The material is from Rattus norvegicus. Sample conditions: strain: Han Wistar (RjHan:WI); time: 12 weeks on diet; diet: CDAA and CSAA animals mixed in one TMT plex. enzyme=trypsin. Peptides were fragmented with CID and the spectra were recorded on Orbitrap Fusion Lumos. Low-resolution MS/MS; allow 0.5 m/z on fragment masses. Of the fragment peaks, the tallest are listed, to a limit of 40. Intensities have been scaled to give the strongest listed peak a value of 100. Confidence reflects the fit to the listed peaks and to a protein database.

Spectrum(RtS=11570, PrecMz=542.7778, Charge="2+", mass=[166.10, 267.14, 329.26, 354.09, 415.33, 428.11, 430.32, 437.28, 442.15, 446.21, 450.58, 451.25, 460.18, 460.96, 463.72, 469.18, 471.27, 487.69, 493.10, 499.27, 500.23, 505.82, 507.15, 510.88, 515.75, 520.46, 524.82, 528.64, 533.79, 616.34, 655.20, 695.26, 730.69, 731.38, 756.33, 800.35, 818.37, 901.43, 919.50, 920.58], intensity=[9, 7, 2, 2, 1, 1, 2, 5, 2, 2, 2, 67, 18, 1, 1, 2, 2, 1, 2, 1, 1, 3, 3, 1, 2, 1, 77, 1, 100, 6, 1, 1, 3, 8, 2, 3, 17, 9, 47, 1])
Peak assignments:
mz,ion
166.10,y1
267.14,y2
354.09,y3
430.32,b2
469.18,y4
533.79,parent-H2O++
616.34,b3
731.38,b4
800.35,b5-H2O
818.37,b5
901.43,b6-H2O
919.50,b6
920.58,b6 13C
Match: [+229.1629]-VTWDSTF
How sure: 99%
Calculated monoisotopic mass: 1083.5440 Da
Error: -2.7 ppm
Share of listed intensity explained: 51%
Residues the ladder does not order: V1-T2